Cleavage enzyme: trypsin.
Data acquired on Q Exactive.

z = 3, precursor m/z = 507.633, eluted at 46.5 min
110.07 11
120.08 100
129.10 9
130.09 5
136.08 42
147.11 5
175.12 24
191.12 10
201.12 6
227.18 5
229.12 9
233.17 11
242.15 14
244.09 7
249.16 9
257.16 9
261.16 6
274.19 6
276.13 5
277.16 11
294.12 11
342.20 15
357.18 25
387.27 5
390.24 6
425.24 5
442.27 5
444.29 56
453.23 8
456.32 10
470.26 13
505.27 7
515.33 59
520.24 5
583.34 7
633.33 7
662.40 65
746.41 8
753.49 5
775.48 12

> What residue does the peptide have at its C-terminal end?
Arginine [R].

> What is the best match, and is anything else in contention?
LQDILYIFAGLVR
P(correct): 0.99
Close rivals: none in contention

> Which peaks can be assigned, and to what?
120.08: immonium F, 136.08: immonium Y, 175.12: y1, 201.12: internal DI-28, 227.18: internal IL, 229.12: internal DI, 233.17: internal IF-28, 242.15: b2, 244.09: internal QD, 249.16: internal LY-28, 257.16: y2-17, 261.16: internal IF, 274.19: y2, 276.13: internal FAG, 277.16: internal LY, 342.20: internal DIL, 357.18: b3, 387.27: y3, 390.24: internal ILY, 442.27: a4, 444.29: y4, 453.23: b4-17, 470.26: b4, 505.27: internal DILY, 515.33: y5, 583.34: b5, 662.40: y6, 746.41: b6, 775.48: y7

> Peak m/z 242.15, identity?
m/z 242.15 is identified as b2, representing the first 2 residues (LQ), charge 1+.